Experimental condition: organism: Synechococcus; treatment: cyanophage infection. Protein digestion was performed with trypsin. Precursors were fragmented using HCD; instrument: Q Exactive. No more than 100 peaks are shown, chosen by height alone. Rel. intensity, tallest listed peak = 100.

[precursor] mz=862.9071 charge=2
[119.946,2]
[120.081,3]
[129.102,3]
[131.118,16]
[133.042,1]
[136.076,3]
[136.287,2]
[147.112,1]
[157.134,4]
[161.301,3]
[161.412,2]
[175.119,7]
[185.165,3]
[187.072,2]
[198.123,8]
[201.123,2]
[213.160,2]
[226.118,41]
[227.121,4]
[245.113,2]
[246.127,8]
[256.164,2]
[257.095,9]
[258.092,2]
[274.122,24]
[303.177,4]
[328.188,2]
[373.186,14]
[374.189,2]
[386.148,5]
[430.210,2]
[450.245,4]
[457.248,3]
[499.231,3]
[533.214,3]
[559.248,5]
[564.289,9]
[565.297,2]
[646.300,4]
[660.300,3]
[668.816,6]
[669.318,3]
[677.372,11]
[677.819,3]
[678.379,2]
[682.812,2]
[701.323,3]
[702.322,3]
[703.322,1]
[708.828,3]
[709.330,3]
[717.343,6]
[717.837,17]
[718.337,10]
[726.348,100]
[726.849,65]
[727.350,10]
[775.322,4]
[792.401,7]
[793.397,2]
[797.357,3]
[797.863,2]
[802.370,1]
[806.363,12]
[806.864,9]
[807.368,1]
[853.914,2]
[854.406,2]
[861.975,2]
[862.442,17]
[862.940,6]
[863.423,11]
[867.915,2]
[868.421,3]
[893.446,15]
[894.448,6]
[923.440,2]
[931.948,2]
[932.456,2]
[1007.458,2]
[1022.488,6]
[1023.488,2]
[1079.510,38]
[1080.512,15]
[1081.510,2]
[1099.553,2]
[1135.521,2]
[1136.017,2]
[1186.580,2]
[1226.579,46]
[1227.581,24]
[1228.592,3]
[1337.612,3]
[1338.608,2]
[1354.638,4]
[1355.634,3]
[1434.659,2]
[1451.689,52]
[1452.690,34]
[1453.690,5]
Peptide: IC(cam)PQFGETDINFQR
ID confidence: near certain, 99%
Monoisotopic mass: 1723.7988 Da
Precursor mass error: +0.5 ppm
Backbone bonds with an ion: 13 of 13
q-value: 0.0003
Neutral mass: 1723.800 Da
Peak identities:
m/z 726.348: y12^2
m/z 726.849: y12^2 13C
m/z 1451.689: y12
m/z 1226.579: y10
m/z 226.118: internal-PQ
m/z 1079.510: y9
m/z 1452.690: y12 13C
m/z 1227.581: y10 13C
m/z 274.122: b2
m/z 717.837: y12-NH3^2
m/z 1080.512: y9 13C
m/z 893.446: y7
m/z 373.186: internal-PQF
m/z 806.363: y13^2
m/z 677.372: y5
m/z 718.337: y12-NH3^2 13C
m/z 727.350: y12^2 13C2
m/z 806.864: y13^2 13C
m/z 564.289: y4
m/z 246.127: a2
m/z 198.123: internal-PQ-CO
m/z 792.401: y6
m/z 175.119: y1
m/z 1022.488: y8
m/z 668.816: y11-H2O^2
m/z 894.448: y7 13C
m/z 717.343: y12-H2O^2
m/z 1453.690: y12 13C2
m/z 559.248: internal-PQFGE
m/z 386.148: internal-C(cam)PQ
m/z 1354.638: y11
m/z 450.245: y3
m/z 303.177: y2
m/z 646.300: b5
m/z 227.121: internal-PQ 13C
m/z 677.819: y11^2
m/z 1228.592: y10 13C2
m/z 120.081: imm F
m/z 1337.612: y11-NH3
m/z 669.318: y11-H2O^2 13C
m/z 533.214: internal-C(cam)PQF
m/z 499.231: b4
m/z 1355.634: y11 13C
m/z 797.357: y13-H2O^2
m/z 660.300: internal-PQFGET
m/z 1023.488: y8 13C
m/z 374.189: internal-PQF 13C
m/z 797.863: y13-H2O^2 13C
m/z 1434.659: y12-NH3
m/z 430.210: internal-PQFG
m/z 678.379: y5 13C
m/z 1081.510: y9 13C2
m/z 187.072: internal-GE
m/z 565.297: y4 13C
m/z 1338.608: y11-NH3 13C
m/z 258.092: internal-C(cam)P
m/z 133.042: imm C(cam)
m/z 807.368: y13^2 13C2